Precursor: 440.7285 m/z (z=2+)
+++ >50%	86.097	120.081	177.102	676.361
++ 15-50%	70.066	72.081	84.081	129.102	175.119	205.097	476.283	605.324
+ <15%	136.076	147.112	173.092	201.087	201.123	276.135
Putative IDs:
1. GFAETSLR - 98%
Elemental formula: C38H61N11O13 | Calculated monoisotopic mass: 879.4450 Da | Precursor mass error: -2.9 ppm | Source protein: Transcriptional regulator, TetR family (PP_2144, Q88KZ5) | Position in protein: 22-29 | Taxon: Pseudomonas putida | Precursor neutral mass: 879.442 Da | Order taken from the database: G1-F2, T5-L7
Labelled peaks: {"imm L/I": 86.097, "imm F": 120.081, "AE-CO internal": 173.092, "y1": 175.119, "a2": 177.102, "AE internal": 201.087, "SL internal": 201.123, "b2": 205.097, "b3": 276.135, "y4": 476.283, "y5": 605.324, "y6": 676.361}

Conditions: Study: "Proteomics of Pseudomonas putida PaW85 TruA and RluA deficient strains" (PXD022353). The material is from Pseudomonas putida KT2440. Digestion: trypsin. Mass spectrometer used: LTQ Orbitrap XL.